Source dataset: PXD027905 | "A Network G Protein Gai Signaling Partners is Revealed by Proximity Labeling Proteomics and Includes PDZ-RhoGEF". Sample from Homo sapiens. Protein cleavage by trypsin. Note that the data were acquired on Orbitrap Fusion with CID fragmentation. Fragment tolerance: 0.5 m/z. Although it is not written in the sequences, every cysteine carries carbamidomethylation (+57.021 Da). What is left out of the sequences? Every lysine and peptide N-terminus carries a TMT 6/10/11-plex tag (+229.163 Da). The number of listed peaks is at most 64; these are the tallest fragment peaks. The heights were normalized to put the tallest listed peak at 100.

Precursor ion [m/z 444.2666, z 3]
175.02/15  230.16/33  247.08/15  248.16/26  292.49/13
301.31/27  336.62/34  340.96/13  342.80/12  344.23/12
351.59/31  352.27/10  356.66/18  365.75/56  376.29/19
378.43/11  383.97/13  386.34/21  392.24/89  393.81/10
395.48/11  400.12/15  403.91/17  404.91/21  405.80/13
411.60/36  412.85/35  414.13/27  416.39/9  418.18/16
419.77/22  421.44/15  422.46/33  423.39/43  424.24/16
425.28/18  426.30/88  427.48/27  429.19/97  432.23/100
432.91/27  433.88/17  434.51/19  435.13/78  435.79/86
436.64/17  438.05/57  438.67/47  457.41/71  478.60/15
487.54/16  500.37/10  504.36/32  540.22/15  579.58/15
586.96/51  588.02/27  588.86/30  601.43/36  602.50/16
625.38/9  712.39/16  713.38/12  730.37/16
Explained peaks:
- 376.29: y1 +K
- 504.36: y2 +Q
- 386.34: b1 +R
- 478.60: b6²⁺
- 301.31: b3²⁺ or y3²⁺
- 365.75: y4²⁺ or b4²⁺
- 601.43: y3 or b3
- 730.37: y4 or b4
- 438.67: prec-H2O³⁺
Peptide candidates:
#1 RTNEPQK (prob. 95%)
Mods: only the fixed ones; Molecular formula: C51[13C]8H101N15[15N]2O17; Precursor mass error: +0.7 ppm; Explained intensity: 14%; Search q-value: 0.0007; Source protein: Stanniocalcin-1 (STC1, P52823); Protein's organism: Homo sapiens; Observed mass: 1329.778 Da; Stretches of unproven order: T2-P5